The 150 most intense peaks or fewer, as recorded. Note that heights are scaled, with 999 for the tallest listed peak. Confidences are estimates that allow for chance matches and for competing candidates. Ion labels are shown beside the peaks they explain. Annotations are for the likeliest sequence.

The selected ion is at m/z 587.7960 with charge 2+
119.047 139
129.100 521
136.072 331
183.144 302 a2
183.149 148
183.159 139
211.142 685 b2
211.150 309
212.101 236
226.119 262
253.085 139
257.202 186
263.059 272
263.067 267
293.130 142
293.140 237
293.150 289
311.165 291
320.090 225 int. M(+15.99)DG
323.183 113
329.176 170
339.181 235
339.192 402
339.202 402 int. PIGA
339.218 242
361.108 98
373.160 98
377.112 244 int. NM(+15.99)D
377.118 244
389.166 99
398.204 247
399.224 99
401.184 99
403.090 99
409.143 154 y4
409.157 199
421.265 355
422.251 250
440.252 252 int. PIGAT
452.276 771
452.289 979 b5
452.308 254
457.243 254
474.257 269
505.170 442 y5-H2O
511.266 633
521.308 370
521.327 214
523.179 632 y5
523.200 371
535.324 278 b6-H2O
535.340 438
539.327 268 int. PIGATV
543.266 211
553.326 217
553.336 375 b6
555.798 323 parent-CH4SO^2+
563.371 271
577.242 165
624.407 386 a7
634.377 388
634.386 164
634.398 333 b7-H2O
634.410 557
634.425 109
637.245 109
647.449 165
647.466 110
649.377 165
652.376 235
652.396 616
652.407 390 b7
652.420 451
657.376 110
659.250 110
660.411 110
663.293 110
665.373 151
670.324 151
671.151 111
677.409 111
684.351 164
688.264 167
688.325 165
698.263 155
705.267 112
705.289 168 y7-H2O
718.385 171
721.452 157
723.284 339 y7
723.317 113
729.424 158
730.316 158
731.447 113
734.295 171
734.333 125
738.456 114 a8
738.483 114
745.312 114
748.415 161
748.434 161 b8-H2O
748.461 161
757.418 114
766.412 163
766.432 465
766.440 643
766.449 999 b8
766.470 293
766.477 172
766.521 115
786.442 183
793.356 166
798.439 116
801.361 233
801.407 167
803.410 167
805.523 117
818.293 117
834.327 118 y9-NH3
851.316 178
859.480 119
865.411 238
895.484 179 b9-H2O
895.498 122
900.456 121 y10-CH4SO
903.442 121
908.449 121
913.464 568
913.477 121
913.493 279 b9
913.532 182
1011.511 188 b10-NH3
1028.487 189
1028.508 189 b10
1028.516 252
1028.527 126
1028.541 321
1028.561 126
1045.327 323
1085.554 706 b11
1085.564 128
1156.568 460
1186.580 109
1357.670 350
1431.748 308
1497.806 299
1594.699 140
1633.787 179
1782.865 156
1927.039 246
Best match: LPIGATVNM(+15.99)DGA
Confidence: very strong, 99%
PTMs: oxidation on M9
Chemical formula: C49H83N13O18S
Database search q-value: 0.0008
Stretches of unproven order: L1-P2, I3-A5

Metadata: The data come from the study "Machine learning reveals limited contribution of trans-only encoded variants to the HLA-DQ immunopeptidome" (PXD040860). Species sampled: Homo sapiens. Recorded for this sample: run type: fraction series; strain: IHW09031; material: HLA-homozygous B lymphoblastoid cells; medium: RPMI with 15% fetal bovine serum and sodium pyruvate; extract: HLA-DQ-bound peptides (SPVL3 antibody affinity eluate); fraction: RP-HPLC fraction 21. Protease: none. The mass spectrometer was TripleTOF 5600.